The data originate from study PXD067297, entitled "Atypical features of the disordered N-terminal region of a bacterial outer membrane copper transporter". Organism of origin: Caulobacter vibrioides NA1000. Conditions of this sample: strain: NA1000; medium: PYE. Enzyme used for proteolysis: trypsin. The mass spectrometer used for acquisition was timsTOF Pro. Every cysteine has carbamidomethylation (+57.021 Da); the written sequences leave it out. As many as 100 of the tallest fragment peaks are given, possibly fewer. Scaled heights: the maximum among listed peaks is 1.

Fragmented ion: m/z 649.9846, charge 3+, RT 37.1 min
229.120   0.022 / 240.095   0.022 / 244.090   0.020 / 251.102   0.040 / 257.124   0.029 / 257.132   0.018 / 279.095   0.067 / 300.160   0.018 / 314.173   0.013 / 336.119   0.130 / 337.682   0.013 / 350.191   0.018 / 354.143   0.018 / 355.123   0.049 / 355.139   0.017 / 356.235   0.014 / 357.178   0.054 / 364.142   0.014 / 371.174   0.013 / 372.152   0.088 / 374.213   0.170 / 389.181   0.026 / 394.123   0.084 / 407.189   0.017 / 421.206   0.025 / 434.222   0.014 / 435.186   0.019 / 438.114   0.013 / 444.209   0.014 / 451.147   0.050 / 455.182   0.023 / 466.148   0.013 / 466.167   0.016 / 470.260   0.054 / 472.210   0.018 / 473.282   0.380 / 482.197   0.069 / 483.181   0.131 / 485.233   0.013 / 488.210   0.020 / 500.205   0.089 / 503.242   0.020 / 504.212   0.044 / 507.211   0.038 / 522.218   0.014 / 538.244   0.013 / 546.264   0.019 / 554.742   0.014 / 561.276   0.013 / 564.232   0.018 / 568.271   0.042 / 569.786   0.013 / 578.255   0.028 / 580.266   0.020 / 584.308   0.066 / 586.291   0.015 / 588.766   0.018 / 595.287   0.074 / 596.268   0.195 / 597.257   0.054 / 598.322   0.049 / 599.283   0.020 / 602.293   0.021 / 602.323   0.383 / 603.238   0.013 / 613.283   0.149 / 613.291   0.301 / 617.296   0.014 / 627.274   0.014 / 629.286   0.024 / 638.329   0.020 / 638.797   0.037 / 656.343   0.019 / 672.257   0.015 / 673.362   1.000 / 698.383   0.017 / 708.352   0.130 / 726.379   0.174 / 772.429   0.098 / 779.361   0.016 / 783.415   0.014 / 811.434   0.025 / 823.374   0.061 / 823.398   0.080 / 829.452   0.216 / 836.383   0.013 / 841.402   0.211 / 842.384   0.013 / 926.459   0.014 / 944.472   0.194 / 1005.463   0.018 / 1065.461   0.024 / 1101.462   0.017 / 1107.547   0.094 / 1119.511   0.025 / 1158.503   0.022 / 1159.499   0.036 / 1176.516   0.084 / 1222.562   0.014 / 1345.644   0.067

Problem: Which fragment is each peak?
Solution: 240.095: b2-NH3, 244.090: internal QD, 251.102: internal DY-CO, 257.124: b2, 279.095: internal DY, 336.119: internal YDG, 354.143: b3-H2O, 355.123: b3-NH3, 357.178: internal DQL, 372.152: b3, 374.213: y3, 394.123: internal DYD, 435.186: internal YDGV, 451.147: internal DYDG, 470.260: internal DQLI, 473.282: y4, 482.197: b4-H2O, 483.181: b4-NH3, 485.233: internal QDQL, 500.205: b4, 507.211: internal IDYD, 584.308: y5-H2O, 595.287: b5-H2O, 596.268: b5-NH3, 602.323: y5, 613.291: b5, 656.343: y6-NH3, 673.362: y6, 698.383: a6, 726.379: b6, 772.429: y7, 811.434: y8-H2O, 823.398: b7-H2O, 829.452: y8, 841.402: b7, 926.459: y9-H2O, 944.472: y9, 1107.547: y10, 1158.503: b10-H2O, 1159.499: b10-NH3, 1176.516: b10, 1222.562: y11

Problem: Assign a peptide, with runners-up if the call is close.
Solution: QQDQLIDYDGVAEVAQR
Confidence: 0.99
Alternatives: -

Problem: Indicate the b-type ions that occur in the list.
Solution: b2, b3, b4, b5, b6, b7 and b10.

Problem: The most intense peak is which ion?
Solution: The ion observed at m/z 673.362 is y6. It represents the last 6 residues (AEVAQR), charge 1+.

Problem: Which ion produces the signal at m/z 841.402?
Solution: That's b7 at m/z 841.402, in other words the first 7 residues (QQDQLID), charge 1+.

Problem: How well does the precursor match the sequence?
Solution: The error is -0.7 ppm, given a calculated m/z of 649.9851.